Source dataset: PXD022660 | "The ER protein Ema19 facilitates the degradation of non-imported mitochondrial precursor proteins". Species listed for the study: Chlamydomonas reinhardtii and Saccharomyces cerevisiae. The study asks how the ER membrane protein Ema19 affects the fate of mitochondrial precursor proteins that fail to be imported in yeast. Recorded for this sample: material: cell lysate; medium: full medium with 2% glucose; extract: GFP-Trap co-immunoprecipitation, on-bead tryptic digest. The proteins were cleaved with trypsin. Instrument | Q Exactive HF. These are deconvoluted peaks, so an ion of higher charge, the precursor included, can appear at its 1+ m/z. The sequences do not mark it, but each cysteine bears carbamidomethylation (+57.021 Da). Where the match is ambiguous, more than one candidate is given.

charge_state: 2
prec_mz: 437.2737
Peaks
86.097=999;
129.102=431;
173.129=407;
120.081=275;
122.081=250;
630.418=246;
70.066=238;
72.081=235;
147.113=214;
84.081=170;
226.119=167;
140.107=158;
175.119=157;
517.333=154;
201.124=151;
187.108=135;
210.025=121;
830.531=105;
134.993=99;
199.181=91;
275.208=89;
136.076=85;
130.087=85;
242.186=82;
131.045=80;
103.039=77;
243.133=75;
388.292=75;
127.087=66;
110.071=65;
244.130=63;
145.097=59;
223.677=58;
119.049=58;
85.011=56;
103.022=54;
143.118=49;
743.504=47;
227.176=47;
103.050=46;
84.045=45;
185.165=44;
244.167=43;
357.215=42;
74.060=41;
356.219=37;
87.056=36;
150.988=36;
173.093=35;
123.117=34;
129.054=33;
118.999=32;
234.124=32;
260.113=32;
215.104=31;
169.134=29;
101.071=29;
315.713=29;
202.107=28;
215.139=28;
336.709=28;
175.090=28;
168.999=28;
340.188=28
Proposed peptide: [Carbamyl]-SLLELKK (0.90)
Mods: carbamylation on the N-terminus; Calculated monoisotopic mass: 872.5331 Da; Error: -0.3 ppm; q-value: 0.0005; Source protein: Glutamate--tRNA ligase, cytoplasmic (GUS1, P46655); Taxon: Saccharomyces cerevisiae
Explained peaks: 84.045 is E-H2O immonium; 84.081 is K-NH3 immonium; 86.097 is L/I immonium; 103.050 is a1; 129.102 is y1-H2O; 130.087 is y1-NH3; 131.045 is b1; 147.113 is y1; 226.119 is b2-H2O; 244.130 is b2; 275.208 is y2; 315.713 is y5++; 356.219 is int LLE; 357.215 is b3; 388.292 is y3; 517.333 is y4; 630.418 is y5; 743.504 is y6